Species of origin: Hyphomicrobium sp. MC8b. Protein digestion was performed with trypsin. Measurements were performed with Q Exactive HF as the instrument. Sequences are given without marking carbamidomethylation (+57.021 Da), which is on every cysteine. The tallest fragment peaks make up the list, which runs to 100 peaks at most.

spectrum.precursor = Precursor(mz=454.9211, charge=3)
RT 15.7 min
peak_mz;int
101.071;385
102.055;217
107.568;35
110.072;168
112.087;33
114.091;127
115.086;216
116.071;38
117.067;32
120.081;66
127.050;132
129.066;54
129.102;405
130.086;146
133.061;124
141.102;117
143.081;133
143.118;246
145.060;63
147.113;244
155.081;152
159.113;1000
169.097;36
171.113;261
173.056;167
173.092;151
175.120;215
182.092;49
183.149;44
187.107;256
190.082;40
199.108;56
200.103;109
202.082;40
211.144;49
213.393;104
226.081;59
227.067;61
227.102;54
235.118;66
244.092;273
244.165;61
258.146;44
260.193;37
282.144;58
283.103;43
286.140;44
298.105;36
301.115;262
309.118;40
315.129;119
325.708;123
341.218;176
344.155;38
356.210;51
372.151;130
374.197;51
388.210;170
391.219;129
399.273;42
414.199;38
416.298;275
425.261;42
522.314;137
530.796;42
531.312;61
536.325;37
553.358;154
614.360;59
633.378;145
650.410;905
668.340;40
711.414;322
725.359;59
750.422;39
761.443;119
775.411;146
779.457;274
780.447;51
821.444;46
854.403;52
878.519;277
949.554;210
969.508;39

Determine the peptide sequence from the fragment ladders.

The uncharged mass of the precursor at m/z 454.9211 (3+) is 1361.741 Da.

Beginning at water plus a proton (19.018), read the y ions from the C-terminus:
y1 147.113: +128.095 = K
y2 260.193: +113.080 = L/I
y3 416.298: +156.105 = R
y4 553.358: +137.060 = H
y5 650.410: +97.052 = P
y6 779.457: +129.047 = E
y7 878.519: +99.062 = V
y8 949.554: +71.035 = A
Last y -> MH+ (whole peptide): 413.19 = a gap of unknown composition

b series, reading in from the N-terminus, initial value a proton (1.007):
b2 171.113: +170.106 = a mass that would fit A + V, or G + L/I
b3 286.140: +115.027 = D
b4 414.199: +128.059 = Q

These singly charged ions give only part of the sequence: [170.106]DQAVEPHRLK. Each L may be isoleucine.

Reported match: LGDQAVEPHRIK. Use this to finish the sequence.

Gap 170.106 -> LG (170.106)
Peptide mass: 1361.742 Da (calculated).

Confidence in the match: 99%
Peak assignments: y1 = 147.113, y2 = 260.193, y3 = 416.298, y4 = 553.358, y5 = 650.410, y5(2+) = 325.708, y6 = 779.457, y7 = 878.519, y8 = 949.554, b2 = 171.113, b3 = 286.140, b4 = 414.199, y1-H2O = 129.102, y1-NH3 = 130.086, y3-NH3 = 399.273, y4-NH3 = 536.325, y5-NH3 = 633.378, y6-H2O = 761.443, y9-NH3(2+) = 530.796, a2 = 143.118, a3 = 258.146, internal GDQ = 301.115, internal DQA = 315.129, internal GDQA = 372.151, internal PHR = 391.219, immonium Q = 101.071, immonium E = 102.055, immonium H = 110.072, immonium R-NH3 = 112.087